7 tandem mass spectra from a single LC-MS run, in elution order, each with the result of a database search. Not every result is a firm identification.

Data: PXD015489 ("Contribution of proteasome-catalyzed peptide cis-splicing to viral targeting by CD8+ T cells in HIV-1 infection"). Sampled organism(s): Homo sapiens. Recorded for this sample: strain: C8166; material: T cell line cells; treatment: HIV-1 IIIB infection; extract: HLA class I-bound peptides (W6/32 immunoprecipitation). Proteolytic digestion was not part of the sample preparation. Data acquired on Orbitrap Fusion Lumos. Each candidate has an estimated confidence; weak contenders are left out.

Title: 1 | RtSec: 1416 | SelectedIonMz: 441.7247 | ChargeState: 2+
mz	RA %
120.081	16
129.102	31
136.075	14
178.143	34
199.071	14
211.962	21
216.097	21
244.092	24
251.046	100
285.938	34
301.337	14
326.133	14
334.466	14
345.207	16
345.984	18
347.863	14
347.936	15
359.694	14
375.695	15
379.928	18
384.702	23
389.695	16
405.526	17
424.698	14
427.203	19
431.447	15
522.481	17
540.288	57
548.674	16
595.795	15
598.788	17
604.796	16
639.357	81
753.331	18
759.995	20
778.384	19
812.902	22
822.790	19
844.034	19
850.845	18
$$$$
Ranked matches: unidentified

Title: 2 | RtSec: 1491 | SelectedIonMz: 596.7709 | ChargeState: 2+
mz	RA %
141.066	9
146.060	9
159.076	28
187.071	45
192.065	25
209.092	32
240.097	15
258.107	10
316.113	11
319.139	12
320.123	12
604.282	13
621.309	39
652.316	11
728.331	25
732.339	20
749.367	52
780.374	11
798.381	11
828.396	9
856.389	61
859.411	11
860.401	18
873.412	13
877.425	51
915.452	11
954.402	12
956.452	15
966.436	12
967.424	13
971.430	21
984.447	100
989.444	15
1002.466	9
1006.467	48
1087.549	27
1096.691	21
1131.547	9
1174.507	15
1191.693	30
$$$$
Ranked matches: none found

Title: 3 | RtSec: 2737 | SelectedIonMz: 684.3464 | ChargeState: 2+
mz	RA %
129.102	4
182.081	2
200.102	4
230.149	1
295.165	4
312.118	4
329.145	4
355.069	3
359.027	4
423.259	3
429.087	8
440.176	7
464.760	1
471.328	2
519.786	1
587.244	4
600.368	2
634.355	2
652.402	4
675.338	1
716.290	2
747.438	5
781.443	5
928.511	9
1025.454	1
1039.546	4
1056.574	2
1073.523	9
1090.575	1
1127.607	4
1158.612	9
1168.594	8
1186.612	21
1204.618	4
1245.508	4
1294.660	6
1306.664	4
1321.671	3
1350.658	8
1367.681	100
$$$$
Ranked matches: unidentified

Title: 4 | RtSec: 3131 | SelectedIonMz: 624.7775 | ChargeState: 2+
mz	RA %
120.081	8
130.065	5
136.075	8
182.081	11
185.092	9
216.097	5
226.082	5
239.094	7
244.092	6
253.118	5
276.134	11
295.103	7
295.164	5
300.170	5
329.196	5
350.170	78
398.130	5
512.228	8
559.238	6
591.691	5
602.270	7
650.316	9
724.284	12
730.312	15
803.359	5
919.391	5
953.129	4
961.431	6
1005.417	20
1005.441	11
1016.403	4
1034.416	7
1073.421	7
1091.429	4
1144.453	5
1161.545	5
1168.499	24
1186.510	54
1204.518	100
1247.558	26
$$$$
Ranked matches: unassigned

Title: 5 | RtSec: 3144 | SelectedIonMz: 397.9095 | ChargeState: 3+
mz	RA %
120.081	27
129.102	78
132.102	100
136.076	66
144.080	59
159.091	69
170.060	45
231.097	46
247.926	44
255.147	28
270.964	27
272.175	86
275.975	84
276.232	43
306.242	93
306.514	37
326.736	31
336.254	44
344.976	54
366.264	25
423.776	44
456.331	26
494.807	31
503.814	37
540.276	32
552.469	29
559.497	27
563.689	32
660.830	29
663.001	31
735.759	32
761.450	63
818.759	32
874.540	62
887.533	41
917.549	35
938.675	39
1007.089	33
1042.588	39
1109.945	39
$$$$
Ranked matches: none found

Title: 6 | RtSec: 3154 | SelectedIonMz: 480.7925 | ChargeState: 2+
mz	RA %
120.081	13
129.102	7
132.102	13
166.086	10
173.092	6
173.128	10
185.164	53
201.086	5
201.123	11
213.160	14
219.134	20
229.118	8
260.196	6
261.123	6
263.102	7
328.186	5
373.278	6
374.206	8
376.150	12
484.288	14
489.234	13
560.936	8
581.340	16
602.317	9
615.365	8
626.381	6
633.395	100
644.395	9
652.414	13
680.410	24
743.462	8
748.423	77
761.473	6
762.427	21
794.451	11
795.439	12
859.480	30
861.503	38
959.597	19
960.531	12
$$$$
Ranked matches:
1) VLDPYLLK, probability 90%
Formula: C47H77N9O12 | Protein's organism: Homo sapiens | Order taken from the database: P4-Y5, L7-K8
Ions assigned: 129.102 -> y1-H2O | 185.164 -> a2 | 201.123 -> int LD-CO | 213.160 -> b2 | 229.118 -> int LD | 260.196 -> y2 | 261.123 -> int PY | 328.186 -> b3 | 373.278 -> y3 | 374.206 -> int PYL | 376.150 -> int DPY | 489.234 -> int LDPY | 633.395 -> y5 | 748.423 -> y6 | 861.503 -> y7

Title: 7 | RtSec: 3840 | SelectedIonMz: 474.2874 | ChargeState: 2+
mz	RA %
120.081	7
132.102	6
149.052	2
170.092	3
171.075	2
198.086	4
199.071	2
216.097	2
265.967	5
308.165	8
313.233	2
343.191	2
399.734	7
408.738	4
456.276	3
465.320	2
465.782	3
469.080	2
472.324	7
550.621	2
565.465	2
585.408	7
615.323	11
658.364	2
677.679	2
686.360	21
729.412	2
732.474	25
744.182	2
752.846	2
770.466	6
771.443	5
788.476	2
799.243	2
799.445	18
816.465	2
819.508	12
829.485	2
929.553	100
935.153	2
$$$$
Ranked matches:
1) QSFLRAIL, probability 95%
Formula: C44H74N12O11 | Protein's organism: Homo sapiens | Order taken from the database: R5-I7
Ions assigned: 120.081 -> immonium F | 132.102 -> y1 | 198.086 -> b2-H2O | 199.071 -> b2-NH3 | 216.097 -> b2 | 308.165 -> b5-NH3^2+ | 343.191 -> b6-H2O^2+ | 399.734 -> b7-H2O^2+ | 408.738 -> b7^2+ | 472.324 -> y4 | 585.408 -> y5 | 615.323 -> b5-NH3 | 686.360 -> b6-NH3 | 732.474 -> y6 | 788.476 -> a7 | 799.445 -> b7-NH3 | 816.465 -> b7 | 819.508 -> y7